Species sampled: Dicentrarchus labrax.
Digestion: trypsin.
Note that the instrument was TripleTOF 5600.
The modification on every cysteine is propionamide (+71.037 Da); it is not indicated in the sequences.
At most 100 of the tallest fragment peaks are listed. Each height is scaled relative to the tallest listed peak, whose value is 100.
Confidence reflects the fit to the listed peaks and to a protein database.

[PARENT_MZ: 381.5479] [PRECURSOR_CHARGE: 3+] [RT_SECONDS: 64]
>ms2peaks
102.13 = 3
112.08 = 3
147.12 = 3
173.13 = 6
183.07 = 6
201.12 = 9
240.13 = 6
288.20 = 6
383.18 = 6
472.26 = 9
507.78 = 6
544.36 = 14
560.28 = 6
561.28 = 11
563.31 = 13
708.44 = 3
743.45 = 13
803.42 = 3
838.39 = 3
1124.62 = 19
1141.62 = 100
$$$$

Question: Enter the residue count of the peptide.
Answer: Length: 10 residues.

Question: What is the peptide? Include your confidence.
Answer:
1. QAAEAQKQLR [0.99]

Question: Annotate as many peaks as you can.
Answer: 288.20 -> y2; 472.26 -> y8^2; 507.78 -> y9^2; 544.36 -> y4; 743.45 -> y6; 838.39 -> b8-NH3

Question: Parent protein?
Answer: Myosin-7B (LOC127361202, A0A8P4GME8), residues 1641 to 1650 (other genes whose proteins hold it: 20).

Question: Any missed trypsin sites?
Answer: Yes, 1: after K7.